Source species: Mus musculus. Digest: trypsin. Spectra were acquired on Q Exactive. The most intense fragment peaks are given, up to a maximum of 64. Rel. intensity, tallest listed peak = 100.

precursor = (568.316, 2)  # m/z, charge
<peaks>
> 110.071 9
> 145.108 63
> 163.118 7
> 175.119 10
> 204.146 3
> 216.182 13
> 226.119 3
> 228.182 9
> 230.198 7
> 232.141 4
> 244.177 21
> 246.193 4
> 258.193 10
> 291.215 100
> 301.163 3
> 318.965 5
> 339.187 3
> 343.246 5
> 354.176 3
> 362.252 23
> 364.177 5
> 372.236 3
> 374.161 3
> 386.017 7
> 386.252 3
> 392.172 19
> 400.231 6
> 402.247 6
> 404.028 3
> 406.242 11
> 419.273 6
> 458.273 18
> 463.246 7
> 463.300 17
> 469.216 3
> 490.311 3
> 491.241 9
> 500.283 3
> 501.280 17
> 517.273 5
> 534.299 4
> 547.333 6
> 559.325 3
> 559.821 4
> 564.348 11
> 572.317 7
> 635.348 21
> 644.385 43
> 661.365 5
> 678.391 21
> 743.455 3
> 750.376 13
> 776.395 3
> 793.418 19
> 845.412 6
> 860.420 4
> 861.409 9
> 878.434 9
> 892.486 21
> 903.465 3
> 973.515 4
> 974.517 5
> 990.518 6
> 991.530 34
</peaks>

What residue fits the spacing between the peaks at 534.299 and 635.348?
Observed difference: 101.049. Matching residue: threonine (T). Residue mass: 101.048.

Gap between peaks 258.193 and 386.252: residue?
Measured gap 128.059 versus residue mass 128.059: a match to glutamine (Q).

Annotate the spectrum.
291.215 is y1 +K[+144.1021] | 406.242 is y2 +D | 534.299 is y3 +Q | 635.348 is y4 +T | 750.376 is y5 +D | 878.434 is y6 +Q | 258.193 is b1 +[+144.1021]-L | 386.252 is b2 +Q | 501.280 is b3 +D | 845.412 is b6 +TQD | 517.273 is y3-NH3 | 860.420 is y6-H2O | 861.409 is y6-NH3 | 230.198 is a1 | 145.108 is whole tag

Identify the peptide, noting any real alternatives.
[+144.1021]-LQDTQDK[+144.1021]
Chance of being right: 90%

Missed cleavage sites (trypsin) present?
No, none.

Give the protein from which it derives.
Spermatogenesis-associated protein 20 (Spata20, Q80YT5), residues 607 to 613.